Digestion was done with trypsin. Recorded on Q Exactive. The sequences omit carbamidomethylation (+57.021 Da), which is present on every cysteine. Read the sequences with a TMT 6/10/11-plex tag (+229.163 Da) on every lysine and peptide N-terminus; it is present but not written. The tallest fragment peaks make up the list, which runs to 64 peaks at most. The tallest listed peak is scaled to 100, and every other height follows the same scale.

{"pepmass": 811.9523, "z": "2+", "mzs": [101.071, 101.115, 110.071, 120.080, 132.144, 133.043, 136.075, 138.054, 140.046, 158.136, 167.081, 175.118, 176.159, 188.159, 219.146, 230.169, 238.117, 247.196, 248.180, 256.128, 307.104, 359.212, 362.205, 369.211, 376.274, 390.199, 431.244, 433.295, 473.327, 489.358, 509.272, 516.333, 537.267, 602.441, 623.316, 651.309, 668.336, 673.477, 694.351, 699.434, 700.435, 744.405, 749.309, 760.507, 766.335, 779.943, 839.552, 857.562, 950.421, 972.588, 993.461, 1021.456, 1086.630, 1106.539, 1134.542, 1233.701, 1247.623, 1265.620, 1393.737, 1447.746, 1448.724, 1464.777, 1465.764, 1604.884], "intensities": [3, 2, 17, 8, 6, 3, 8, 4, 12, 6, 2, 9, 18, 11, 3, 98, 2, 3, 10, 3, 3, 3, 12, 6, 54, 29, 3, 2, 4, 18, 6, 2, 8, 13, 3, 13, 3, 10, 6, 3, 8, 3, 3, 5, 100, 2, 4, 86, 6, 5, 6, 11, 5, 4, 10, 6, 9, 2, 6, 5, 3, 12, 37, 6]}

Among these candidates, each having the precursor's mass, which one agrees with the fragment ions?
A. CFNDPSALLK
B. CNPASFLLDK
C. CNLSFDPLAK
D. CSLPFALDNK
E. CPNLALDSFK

A: CFNDPSALLK.

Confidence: very high
Annotation: b4 (766.335), tag ion (230.169), y6 (857.562), y1 (376.274), b1 (390.199), y2 (489.358), y3 (602.441), b3 (651.309), a1 (362.205), b7 (1021.456), b8 (1134.542), y4 (673.477), b9 (1247.623), imm. F (120.080), b2 (537.267), a2 (509.272), y9 (1233.701), int(PSAL) (369.211), b6 (950.421), a7 (993.461), y7 (972.588), y5 (760.507), y8 (1086.630), y6-H2O (839.552), a8 (1106.539), int(PSA) (256.128), a3 (623.316), imm. C(cam) (133.043), b4-NH3 (749.309), int(PSA-H2O) (238.117)